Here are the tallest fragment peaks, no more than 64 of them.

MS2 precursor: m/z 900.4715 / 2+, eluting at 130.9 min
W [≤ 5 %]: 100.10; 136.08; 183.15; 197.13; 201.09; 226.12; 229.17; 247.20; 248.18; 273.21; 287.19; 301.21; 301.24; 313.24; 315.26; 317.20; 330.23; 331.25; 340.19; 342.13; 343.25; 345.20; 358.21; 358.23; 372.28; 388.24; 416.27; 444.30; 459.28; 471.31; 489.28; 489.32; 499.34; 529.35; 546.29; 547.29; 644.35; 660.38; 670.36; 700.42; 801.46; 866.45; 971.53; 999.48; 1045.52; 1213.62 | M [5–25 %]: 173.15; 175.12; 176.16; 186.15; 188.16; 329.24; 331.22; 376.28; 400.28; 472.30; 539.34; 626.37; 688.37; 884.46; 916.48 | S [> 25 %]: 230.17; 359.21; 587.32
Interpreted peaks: 376.28 -> y1 +K(tmt); 539.34 -> y2 +Y; 626.37 -> y3 +S; 884.46 -> y5 +EE; 999.48 -> y6 +D; 1213.62 -> y8 +TL; 359.21 -> b1 +(tmt)-E; 472.30 -> b2 +L; 587.32 -> b3 +D; 688.37 -> b4 +T; 801.46 -> b5 +L; 916.48 -> b6 +D; 1045.52 -> b7 +E; 866.45 -> y5-H2O; 670.36 -> b4-H2O; 331.22 -> a1; 444.30 -> a2; 660.38 -> a4; 136.08 -> Imm-Y; 230.17 -> whole tag
Candidate sequences:
* (tmt)-ELDTLDEESYK(tmt) (secure)
Matched intensity: 66%
Observed mass: 1798.928 Da

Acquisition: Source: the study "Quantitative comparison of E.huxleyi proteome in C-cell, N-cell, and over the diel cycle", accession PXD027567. Organism(s): Emiliania huxleyi. The sample was digested using trypsin. MS2 spectra: HCD, acquired on Q Exactive HF.